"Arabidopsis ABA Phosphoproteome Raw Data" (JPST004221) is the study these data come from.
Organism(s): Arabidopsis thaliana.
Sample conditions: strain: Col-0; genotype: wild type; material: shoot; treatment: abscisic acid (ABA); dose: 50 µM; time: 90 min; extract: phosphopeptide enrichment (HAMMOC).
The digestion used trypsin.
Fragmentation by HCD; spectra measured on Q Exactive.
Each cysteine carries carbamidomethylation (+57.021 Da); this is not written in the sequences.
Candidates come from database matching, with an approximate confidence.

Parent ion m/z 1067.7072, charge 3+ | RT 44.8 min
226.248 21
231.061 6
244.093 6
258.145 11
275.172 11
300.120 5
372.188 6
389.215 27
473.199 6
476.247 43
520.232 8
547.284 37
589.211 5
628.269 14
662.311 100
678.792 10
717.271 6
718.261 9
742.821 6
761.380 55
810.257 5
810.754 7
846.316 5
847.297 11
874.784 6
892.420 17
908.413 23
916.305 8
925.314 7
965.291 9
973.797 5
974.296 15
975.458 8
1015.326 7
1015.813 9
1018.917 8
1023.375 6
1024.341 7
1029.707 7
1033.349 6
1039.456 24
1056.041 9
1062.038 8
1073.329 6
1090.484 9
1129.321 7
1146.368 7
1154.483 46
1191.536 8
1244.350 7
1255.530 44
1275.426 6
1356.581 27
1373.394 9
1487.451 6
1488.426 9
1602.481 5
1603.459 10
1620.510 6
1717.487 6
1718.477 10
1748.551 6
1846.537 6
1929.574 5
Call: VSNGDDEES(+79.97)DDEDDDQTTDMM(+15.99)VDASNQK
Posterior probability: 55%
Other possibilities: VSNGDDEES(+79.97)DDEDDDQTTDM(+15.99)MVDASNQK (prob. 45%)
Source protein: Pre-rRNA-processing protein TSR2 (At5g27990, A0A5S9YA62) | Organism: Arabidopsis thaliana | Measured neutral mass: 3200.100 Da
Peak annotations for the leading candidate:
ion	m/z
internal-DD	231.061
internal-DQ	244.093
y_2-NH3	258.145
y_2	275.172
y_3-NH3	372.188
y_3	389.215
b_5	473.199
y_4	476.247
y_9(2+)	520.232
y_5	547.284
y_11(2+)	628.269
y_6	662.311
y_12(2+)	678.792
b_7	717.271
y_13(2+)	742.821
y_7	761.380
b_8	846.316
y_8	908.413
y_9-CH4SO	975.458
y_9	1039.456
p-NH3(3+)	1062.038
y_10-CH4SO	1090.484
y_10	1154.483
y_11-CH4SO	1191.536
y_11	1255.530
y_12	1356.581
b_15	1717.487
b_15 iso1	1718.477
b_17-NH3	1929.574